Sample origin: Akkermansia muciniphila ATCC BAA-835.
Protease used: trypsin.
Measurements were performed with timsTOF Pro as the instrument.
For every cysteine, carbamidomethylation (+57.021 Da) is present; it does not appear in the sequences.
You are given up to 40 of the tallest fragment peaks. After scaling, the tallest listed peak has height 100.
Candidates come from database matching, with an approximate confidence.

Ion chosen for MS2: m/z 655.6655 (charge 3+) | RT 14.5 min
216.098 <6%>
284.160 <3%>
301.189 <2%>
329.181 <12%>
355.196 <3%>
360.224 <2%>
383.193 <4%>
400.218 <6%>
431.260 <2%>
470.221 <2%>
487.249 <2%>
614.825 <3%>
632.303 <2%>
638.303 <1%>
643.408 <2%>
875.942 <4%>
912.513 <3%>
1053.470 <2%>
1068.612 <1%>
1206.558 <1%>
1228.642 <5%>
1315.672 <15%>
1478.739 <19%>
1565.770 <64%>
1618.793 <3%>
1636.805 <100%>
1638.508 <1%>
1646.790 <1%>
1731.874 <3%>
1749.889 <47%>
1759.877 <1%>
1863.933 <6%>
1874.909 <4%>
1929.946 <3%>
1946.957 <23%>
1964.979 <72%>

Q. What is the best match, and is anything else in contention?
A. TNIASYSCRPGDVIAVGGK
Confidence: firm, 99%
Other contenders: none in contention

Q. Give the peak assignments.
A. 360.224 = y4; 431.260 = y5; 643.408 = y7; 912.513 = y10; 1068.612 = y11; 1228.642 = y12; 614.825 = y12 2+; 1315.672 = y13; 1478.739 = y14; 1565.770 = y15; 1636.805 = y16; 1749.889 = y17; 1863.933 = y18; 216.098 = b2; 329.181 = b3; 400.218 = b4; 487.249 = b5; 1053.470 = b9; 1618.793 = y16-H2O; 1731.874 = y17-H2O; 383.193 = b4-NH3; 470.221 = b5-NH3; 632.303 = b6-H2O; 301.189 = a3; 1964.979 = parent

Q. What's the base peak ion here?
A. It is y16 at m/z 1636.805: the last 16 residues (ASYSCRPGDVIAVGGK), charge 1+.

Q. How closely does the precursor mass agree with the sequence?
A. Theoretical m/z 655.6668; mass error -2.0 ppm.

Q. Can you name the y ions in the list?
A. y4, y5, y7, y10, y11, y12, y13, y14, y15, y16, y17 and y18.

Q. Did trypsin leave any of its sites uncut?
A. No.